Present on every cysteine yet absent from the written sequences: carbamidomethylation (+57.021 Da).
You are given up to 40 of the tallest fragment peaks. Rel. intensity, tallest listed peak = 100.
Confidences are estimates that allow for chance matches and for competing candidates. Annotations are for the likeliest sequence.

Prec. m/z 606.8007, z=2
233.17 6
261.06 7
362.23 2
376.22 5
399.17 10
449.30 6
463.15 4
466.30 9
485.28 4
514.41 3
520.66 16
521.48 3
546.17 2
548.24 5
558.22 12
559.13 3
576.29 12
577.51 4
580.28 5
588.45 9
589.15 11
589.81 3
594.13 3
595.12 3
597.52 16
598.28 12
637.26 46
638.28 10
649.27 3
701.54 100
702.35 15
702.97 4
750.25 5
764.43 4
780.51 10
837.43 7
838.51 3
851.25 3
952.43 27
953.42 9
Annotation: y3 362.23, y4 449.30, y5 580.28, y6 637.26, y7 750.25, y8 837.43, y9 952.43, b2 261.06, b3 376.22, b4 463.15, b5 576.29, b7 764.43, b8 851.25, b5-H2O 558.22, a2 233.17, b5-H2O M+1 559.13, y6 M+1 638.28, y8 M+1 838.51, y9 M+1 953.42
Interpretation: FLDSIGMSNTK
Certainty: firm, 99%
Modifications: none; Molecular formula: C52H85N13O18S; Theoretical neutral mass: 1211.5856 Da; Precursor mass error: +1.0 ppm; Cleavages seen: 7 of 10; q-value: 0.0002; Protein match: Pyruvate kinase (CHLRE_06g280950v5, A0A2K3DPM5); Position in protein: 256-266; Organism: Chlamydomonas reinhardtii; Stretches of unproven order: F1-L2, N9-K11

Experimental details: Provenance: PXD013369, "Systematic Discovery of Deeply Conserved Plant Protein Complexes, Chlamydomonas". The sample was sourced from Chlamydomonas reinhardtii. Conditions of this sample: run type: fraction series; strain: UTEX 2337 (cell wall-less); material: whole cells; extract: nuclear extract (CelLytic PN kit); method: size exclusion fractionation (BioSep-SEC-s4000), Orbitrap Fusion; fraction: 14. Digest: trypsin. Fragment m/z values are accurate only to about 0.5.